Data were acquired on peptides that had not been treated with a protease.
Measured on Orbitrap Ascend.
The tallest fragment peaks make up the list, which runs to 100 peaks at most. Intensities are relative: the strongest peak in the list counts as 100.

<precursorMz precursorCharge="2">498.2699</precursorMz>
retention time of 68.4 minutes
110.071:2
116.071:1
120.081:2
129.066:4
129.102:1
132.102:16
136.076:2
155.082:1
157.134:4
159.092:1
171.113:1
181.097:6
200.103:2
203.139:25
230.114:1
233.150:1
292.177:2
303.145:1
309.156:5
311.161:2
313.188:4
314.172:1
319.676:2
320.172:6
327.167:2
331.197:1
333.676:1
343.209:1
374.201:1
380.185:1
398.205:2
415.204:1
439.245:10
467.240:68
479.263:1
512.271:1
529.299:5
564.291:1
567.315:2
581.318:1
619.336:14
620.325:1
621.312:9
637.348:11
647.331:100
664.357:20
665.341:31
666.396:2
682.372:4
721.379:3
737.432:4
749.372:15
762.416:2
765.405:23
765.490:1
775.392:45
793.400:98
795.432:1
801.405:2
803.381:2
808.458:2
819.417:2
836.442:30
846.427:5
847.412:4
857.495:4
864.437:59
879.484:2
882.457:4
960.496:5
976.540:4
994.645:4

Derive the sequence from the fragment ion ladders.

Precursor m/z 498.2699, charge 2+, neutral mass 994.525 Da.

y series, C-terminal residue first, counted from water plus a proton (19.018):
y1 132.102: +113.084 = L/I
y2 203.139: +71.037 = A
y3 331.197: +128.058 = Q
y5 529.299: +198.102 = a gap, perhaps P + T
Spacing between the final y ion and MH+: 466.23 = a gap that this step does not resolve

b series, N-terminal residue first, counted from a proton (1.007):
b2 320.172: +319.165 = a gap, perhaps R + Y
b3 467.240: +147.068 = F
b4 564.291: +97.051 = P
b5 665.341: +101.050 = T
b6 793.400: +128.059 = Q
b7 864.437: +71.037 = A
How far from the last b ion to MH+ minus water? 113.08 = L/I

So far the sequence reads [319.165]FPTQAL, with masses in place of the unread parts. L is written for L/I.

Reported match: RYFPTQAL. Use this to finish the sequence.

319.165 = RY (calculated 319.164)
Peptide mass: 994.524 Da (calculated).

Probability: 99%
Explained peaks: [(647.331, "b5-H2O"), (793.400, "b6"), (467.240, "b3"), (864.437, "b7"), (775.392, "b6-H2O"), (665.341, "b5"), (836.442, "a7"), (203.139, "y2"), (765.405, "a6"), (132.102, "y1"), (637.348, "a5"), (439.245, "a3"), (320.172, "b2"), (529.299, "y5"), (309.156, "internal PTQ-H2O"), (846.427, "b7-H2O"), (847.412, "b7-NH3"), (313.188, "y3-H2O"), (120.081, "F immonium"), (327.167, "internal PTQ"), (136.076, "Y immonium"), (398.205, "internal PTQA"), (200.103, "internal QA"), (292.177, "a2"), (512.271, "y5-NH3"), (331.197, "y3"), (230.114, "internal TQ"), (303.145, "b2-NH3"), (314.172, "y3-NH3"), (564.291, "b4")]